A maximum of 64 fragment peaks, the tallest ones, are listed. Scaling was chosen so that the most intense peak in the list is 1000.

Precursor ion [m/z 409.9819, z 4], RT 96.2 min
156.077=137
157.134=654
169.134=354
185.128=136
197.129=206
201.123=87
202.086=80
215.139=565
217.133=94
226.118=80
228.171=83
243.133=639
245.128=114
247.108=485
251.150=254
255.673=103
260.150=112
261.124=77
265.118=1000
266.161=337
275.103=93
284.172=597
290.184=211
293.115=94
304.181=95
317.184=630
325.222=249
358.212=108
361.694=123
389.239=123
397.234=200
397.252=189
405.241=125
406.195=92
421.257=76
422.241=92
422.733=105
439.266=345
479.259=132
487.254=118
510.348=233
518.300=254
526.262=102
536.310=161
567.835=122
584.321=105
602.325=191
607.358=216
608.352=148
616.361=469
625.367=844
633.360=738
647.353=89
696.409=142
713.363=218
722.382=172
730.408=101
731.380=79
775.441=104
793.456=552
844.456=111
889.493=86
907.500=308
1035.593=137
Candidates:
1. IEYPVKNPADLLHK [99%]
PTMs: none | Elemental formula: C76H121N19O21 | Matched intensity: 62% | Protein's organism: Aquifex aeolicus | Residues the ladder does not order: I1-E2, H13-K14
Annotated peaks:
m/z 169.134: internal PV-CO
m/z 197.129: internal PV
m/z 215.139: a2
m/z 228.171: internal VK
m/z 243.133: b2
m/z 251.150: internal LH
m/z 255.673: y4++
m/z 261.124: internal YP
m/z 265.118: internal EY-CO
m/z 266.161: y2-H2O
m/z 275.103: internal EY-H2O
m/z 284.172: y2
m/z 293.115: internal EY
m/z 304.181: y5-H2O++
m/z 325.222: internal PVK
m/z 397.234: y7++
m/z 397.252: y3
m/z 406.195: b3
m/z 422.733: b7++
m/z 439.266: internal PVKN
m/z 479.259: internal DLLH
m/z 518.300: y9++
m/z 567.835: y10++
m/z 607.358: y5-H2O
m/z 616.361: y11++
m/z 625.367: y5
m/z 647.353: internal PADLLH
m/z 696.409: y6
m/z 730.408: b6
m/z 775.441: y7-H2O
m/z 793.456: y7
m/z 844.456: b7
m/z 889.493: y8-H2O
m/z 907.500: y8
m/z 1035.593: y9

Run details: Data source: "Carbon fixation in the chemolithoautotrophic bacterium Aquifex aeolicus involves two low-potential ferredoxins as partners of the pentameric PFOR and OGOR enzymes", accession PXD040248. Species: Aquifex aeolicus. The sample: strain: VF5; material: cells; medium: SME mineral medium with thiosulfate under H2/CO2; time: late exponential phase; extract: total protein extract (5% SDS), S-Trap digestion. Protease for the digest: trypsin. Acquisition: HCD on Q Exactive.